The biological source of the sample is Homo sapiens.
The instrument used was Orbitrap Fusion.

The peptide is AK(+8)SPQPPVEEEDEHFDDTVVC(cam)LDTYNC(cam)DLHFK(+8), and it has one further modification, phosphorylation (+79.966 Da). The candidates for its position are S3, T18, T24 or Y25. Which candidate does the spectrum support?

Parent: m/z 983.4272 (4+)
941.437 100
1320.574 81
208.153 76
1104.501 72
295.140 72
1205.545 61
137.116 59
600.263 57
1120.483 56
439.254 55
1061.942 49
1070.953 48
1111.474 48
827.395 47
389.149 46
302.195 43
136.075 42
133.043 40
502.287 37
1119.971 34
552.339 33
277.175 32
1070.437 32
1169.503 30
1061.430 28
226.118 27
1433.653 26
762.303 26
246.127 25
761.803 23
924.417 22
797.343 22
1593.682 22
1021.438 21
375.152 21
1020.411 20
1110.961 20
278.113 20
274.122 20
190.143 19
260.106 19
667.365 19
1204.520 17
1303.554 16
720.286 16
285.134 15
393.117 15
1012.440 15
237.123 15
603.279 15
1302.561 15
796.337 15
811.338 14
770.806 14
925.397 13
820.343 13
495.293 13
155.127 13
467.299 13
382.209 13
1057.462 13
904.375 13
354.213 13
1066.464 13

The modification sits at S3, so the peptide is AK(+8)S(ph)PQPPVEEEDEHFDDTVVC(cam)LDTYNC(cam)DLHFK(+8). b3 at 375.152 and b5 at 600.263 can be matched with the modification on S3, but not with it on T18. S3 accounts for b5 at 600.263, y9 at 1205.545 and y10 at 1320.574, which T24 cannot do. The signal assigned to y8 at 1104.501, y9 at 1205.545 and y10 at 1320.574 is compatible with S3 and not with Y25.

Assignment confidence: very high
Fragment matches: 133.04 is imm C(cam), 136.08 is imm Y, 137.12 is y1-H2O, 155.13 is y1, 190.14 is b2-H2O, 208.15 is b2, 226.12 is internal PQ, 246.13 is internal C(cam)L-CO, 260.11 is internal VC(cam), 274.12 is internal C(cam)L, 277.18 is b3-H3PO4, 278.11 is internal YN, 285.13 is internal HF, 302.20 is y2, 375.15 is b3, 389.15 is internal C(cam)LD, 393.12 is internal S(ph)PQ, 439.25 is y3, 502.29 is b5-H3PO4, 552.34 is y4, 600.26 is b5, 603.28 is y9 2+, 667.37 is y5, 797.34 is y12 2+, 827.40 is y6, 924.42 is y7-NH3, 941.44 is y7, 1021.44 is b18-H3PO4 2+, 1061.43 is b18-H2O 2+, 1061.94 is b18-H2O 2+ isotope, 1070.44 is b18 2+, 1070.95 is b18 2+ isotope, 1104.50 is y8, 1110.96 is b19-H2O 2+, 1111.47 is b19-H2O 2+ isotope, 1119.97 is b19 2+, 1120.48 is b19 2+ isotope, 1169.50 is b20 2+, 1205.55 is y9, 1302.56 is y10-H2O, 1303.55 is y10-NH3, 1320.57 is y10, 1433.65 is y11, 1593.68 is y12